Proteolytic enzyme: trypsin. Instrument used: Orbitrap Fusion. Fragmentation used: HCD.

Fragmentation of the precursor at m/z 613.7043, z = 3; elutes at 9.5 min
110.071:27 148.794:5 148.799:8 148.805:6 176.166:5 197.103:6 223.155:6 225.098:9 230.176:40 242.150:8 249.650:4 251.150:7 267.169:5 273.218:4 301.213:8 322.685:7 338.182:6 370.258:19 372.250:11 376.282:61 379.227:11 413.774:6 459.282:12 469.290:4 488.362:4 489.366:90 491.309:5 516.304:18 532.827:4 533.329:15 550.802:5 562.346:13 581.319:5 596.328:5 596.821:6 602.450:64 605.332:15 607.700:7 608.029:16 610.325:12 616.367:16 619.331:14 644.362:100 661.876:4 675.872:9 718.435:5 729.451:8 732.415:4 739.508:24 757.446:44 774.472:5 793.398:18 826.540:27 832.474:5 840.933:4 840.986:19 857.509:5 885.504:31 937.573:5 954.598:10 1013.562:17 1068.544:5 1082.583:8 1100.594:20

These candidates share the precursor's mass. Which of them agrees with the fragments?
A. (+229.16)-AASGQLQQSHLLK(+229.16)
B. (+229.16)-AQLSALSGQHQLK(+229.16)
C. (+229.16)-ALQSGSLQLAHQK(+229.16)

Selected: A, (+229.16)-AASGQLQQSHLLK(+229.16). Matched b and y ions by option: 20 for A, 5 for B and 3 for C.

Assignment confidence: very high
Peak labels:
immonium H 110.071
internal-SH-CO 197.103
internal-HL-CO 223.155
internal-SH 225.098
internal-QL 242.150
internal-HL 251.150
a1 273.218
b1 301.213
internal-SHL 338.182
y4 2+ 370.258
b2 372.250
y1 376.282
y5 2+ 413.774
b3 459.282
y6-NH3 2+ 469.290
y2 489.366
b4 516.304
y7-H2O 2+ 532.827
y7-NH3 2+ 533.329
y3 602.450
precursor-H2O 3+ 607.700
precursor-NH3 3+ 608.029
b10-H2O 2+ 610.325
a5 616.367
b10 2+ 619.331
b5 644.362
b11 2+ 675.872
a6 729.451
b12 2+ 732.415
y4 739.508
b6 757.446
y5 826.540
a7 857.509
b7 885.504
y6-NH3 937.573
y6 954.598
b8 1013.562
b9-H2O 1082.583
b9 1100.594